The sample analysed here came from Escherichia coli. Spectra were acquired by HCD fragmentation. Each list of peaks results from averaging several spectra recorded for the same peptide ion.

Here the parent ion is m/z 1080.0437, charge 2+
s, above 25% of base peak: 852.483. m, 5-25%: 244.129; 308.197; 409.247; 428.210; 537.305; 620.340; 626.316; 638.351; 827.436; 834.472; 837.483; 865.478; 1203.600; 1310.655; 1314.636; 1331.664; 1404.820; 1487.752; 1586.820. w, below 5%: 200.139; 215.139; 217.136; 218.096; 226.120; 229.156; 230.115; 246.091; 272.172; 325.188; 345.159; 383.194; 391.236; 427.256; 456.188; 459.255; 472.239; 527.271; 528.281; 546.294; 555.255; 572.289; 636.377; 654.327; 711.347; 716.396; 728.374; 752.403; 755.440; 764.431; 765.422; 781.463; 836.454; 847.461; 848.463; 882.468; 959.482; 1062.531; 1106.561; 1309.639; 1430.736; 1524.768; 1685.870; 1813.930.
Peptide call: N(+0.98)MVGAVVGVQPFGGEGLSGTGPK
Match probability: 0.70
Other candidates: NMVGAVVGVQ(+0.98)PFGGEGLSGTGPK (prob. 0.30)
Explained peaks (top candidate): 459.255 = y5 | 546.294 = y6 | 716.396 = y8 | 959.482 = y11 | 1106.561 = y12 | 1203.600 = y13 | 1331.664 = y14 | 1430.736 = y15 | 1487.752 = y16 | 1586.820 = y17 | 1685.870 = y18 | 1813.930 = y20 | 1314.636 = b14 | 528.281 = y6-H2O | 827.436 = y9-H2O | 456.188 = b5-H2O | 555.255 = b6-H2O | 654.327 = b7-H2O | 711.347 = b8-H2O | 325.188 = int VQP